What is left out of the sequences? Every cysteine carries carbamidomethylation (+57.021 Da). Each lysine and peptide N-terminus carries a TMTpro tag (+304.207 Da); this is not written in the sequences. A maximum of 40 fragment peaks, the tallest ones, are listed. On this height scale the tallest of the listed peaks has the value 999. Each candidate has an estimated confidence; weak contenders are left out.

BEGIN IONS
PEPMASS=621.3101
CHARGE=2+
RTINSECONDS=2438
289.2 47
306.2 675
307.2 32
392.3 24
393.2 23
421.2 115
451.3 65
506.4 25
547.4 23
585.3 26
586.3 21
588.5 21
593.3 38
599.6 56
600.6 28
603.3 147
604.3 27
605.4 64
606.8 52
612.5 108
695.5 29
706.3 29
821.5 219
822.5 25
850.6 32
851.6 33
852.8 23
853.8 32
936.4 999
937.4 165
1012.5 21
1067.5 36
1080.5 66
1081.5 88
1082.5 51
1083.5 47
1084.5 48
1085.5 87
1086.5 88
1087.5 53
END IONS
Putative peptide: SNVTDDMR
Conf.: 0.99
Explained intensity: 67% | Cleavages seen: 7 of 7 | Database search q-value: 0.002 | Protein match: Retinal dehydrogenase 2 (Aldh1a2, Q63639) | Protein positions: 405-412 | Neutral mass: 1240.606 Da | Cleavage: one end was not made by the enzyme | Stretches of unproven order: none
Ion assignments:
| m/z | ion |
|---|---|
| 306.2 | y2 |
| 421.2 | y3 |
| 392.3 | b1 |
| 506.4 | b2 |
| 605.4 | b3 |
| 706.3 | b4 |
| 821.5 | b5 |
| 936.4 | b6 |
| 1067.5 | b7 |
| 289.2 | y2-NH3 |
| 588.5 | b3-NH3 |
| 612.5 | p-H2O^2 |
| 822.5 | b5 iso1 |
| 937.4 | b6 iso1 |

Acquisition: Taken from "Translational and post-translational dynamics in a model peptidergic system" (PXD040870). The sample is from Rattus norvegicus. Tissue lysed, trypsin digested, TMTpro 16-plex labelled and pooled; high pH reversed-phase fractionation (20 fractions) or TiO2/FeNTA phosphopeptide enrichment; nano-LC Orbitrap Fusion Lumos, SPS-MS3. Experimental condition: strain: Sprague Dawley; material: supraoptic nucleus (neuronal cell bodies); group: treatments mixed within TMT plex: control and 48 h water deprivation; fraction: 12. The digesting enzyme was trypsin. The instrument in this experiment was Orbitrap Fusion Lumos; ions were fragmented by CID. Fragment masses are of low resolution, good to about 0.5 m/z.